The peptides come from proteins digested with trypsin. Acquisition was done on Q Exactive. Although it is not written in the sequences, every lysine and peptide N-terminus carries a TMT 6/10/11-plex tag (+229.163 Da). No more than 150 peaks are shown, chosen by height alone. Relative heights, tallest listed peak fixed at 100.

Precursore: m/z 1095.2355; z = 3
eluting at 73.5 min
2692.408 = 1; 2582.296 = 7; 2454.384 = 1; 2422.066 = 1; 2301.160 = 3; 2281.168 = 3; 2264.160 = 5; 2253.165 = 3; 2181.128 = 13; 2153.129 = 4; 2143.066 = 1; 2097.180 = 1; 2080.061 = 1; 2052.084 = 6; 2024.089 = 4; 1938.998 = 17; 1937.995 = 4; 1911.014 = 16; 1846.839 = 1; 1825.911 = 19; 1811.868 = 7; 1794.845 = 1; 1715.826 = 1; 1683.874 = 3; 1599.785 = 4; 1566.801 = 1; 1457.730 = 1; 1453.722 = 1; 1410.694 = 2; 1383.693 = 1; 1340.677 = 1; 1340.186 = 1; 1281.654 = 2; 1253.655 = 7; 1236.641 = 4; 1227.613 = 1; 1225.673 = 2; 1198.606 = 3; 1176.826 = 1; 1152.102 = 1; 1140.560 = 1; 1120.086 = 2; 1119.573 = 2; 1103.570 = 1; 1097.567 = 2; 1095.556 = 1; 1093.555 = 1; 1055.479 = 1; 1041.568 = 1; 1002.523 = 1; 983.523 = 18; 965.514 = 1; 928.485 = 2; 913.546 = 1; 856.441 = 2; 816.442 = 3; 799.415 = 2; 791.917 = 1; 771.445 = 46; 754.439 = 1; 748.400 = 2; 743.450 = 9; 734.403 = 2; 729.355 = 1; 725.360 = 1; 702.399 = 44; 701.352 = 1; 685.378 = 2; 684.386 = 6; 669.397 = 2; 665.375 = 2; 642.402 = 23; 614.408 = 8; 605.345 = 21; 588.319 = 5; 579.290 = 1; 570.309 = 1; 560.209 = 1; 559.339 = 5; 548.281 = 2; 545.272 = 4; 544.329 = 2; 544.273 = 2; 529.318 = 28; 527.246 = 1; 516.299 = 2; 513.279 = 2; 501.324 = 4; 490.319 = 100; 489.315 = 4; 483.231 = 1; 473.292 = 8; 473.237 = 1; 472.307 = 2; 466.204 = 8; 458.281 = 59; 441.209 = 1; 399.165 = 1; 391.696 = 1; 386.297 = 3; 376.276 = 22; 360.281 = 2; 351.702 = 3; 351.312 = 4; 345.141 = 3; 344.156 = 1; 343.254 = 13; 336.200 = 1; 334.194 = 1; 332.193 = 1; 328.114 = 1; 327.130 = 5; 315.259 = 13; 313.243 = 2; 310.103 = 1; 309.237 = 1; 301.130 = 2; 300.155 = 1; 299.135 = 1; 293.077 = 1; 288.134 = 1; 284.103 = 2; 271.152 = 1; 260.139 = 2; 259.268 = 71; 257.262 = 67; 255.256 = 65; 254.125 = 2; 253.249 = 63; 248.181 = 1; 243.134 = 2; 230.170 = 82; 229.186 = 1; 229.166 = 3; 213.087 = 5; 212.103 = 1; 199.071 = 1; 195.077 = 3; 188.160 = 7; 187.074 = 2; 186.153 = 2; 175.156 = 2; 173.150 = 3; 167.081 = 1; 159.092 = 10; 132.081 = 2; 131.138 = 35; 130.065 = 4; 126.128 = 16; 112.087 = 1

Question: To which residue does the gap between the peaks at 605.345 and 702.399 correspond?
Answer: A residue mass of 97.053, that of proline (P), matches the observed gap of 97.054.

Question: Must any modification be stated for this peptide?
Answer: Yes, namely deamidation on N23.

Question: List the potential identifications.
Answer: LDALEPDNRIESEGGLIETWNPN[Deamidated]NK, 99%

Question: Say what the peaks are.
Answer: y1 376.276 | y2 490.319 | y3 605.345 | y4 702.399 | y4++ 351.702 | y5 816.442 | y6 1002.523 | y7 1103.570 | y18 2301.160 | b1 343.254 | b2 458.281 | b3 529.318 | b4 642.402 | b5 771.445 | b7 983.523 | b8 1097.567 | b11++ 748.400 | b12++ 791.917 | b13++ 856.441 | b15 1825.911 | b16 1938.998 | b17 2052.084 | b18 2181.128 | b21 2582.296 | b22++ 1340.186 | y2-H2O 472.307 | y2-NH3 473.292 | y3-NH3 588.319 | y4-H2O 684.386 | y4-NH3 685.378 | y5-NH3 799.415 | b7-H2O 965.514 | b9-NH3 1236.641 | b19-H2O 2264.160 | a1 315.259 | a3 501.324 | a4 614.408 | a5 743.450 | a16 1911.014 | a17 2024.089 | a18 2153.129 | NP internal 212.103 | PD internal 213.087 | LE internal 243.134 | TW-CO internal 260.139 | NR internal 271.152 | TW internal 288.134 | DAL internal 300.155 | WN internal 301.130 | PDN internal 327.130 | PDNR internal 483.231 | NRIE internal 513.279 | PDNRIE internal 725.360 | R-NH3 immonium 112.087 | W immonium 159.092 | intact tag 230.170 | reporter ion 126.128 | reporter ion 131.138 | b22++ 13C 1340.677

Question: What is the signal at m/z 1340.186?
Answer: Identity of m/z 1340.186: b22++ - the first 22 residues (LDALEPDNRIESEGGLIETWNP), charge 2+.

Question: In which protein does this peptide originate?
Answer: Legumin A (LEGA, P02857, Pisum sativum), residues 36 to 60 (other genes whose proteins hold it: 3).

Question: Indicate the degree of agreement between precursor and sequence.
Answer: Error +2.2 ppm vs. calculated m/z 1095.2331.